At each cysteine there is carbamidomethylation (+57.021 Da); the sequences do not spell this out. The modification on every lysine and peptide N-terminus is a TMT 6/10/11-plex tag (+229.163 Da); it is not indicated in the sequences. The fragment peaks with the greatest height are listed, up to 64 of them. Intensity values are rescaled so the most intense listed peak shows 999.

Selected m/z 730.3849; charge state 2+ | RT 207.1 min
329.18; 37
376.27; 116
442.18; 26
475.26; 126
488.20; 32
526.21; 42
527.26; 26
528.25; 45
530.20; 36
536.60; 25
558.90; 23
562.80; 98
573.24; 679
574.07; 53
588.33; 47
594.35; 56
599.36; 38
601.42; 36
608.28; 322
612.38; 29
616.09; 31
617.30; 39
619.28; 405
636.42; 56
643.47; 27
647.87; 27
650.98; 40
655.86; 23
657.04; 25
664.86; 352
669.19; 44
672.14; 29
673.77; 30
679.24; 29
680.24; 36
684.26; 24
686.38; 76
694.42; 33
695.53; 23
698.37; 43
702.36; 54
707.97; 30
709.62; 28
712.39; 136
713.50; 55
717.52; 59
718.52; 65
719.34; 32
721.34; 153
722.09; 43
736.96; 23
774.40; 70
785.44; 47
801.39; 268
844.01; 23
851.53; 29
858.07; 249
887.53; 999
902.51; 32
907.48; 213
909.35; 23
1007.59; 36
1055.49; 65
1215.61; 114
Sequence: TQADELPACLL (prob. 0.99)
Share of listed intensity explained: 37%
Bond coverage: 4 of 10
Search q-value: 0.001
From protein: Serine/threonine-protein kinase A-Raf (Araf, P14056)
Taxon: Rattus norvegicus
Measured neutral mass: 1458.755 Da
Interpreted peaks:
| m/z | ion |
|---|---|
| 442.18 | b(2)-NH3+ |
| 573.24 | y(5)+ |
| 574.07 | y(5)+ 13C |
| 617.30 | a(4)+ |
| 686.38 | y(6)+ |
| 721.34 | precursor-H2O++ |
| 774.40 | b(5)+ |
| 887.53 | b(6)+ |
| 1055.49 | b(8)+ |
| 1215.61 | b(9)+ |

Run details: Organism: Rattus norvegicus. Experimental condition: strain: Han Wistar (RjHan:WI); time: 12 weeks on diet; diet: CDAA and CSAA animals mixed in one TMT plex. Digestion of the proteins employed trypsin. The fragmentation method was CID, and the measurements were made on Orbitrap Fusion Lumos. Fragments were measured at unit resolution, so match them within 0.5 m/z.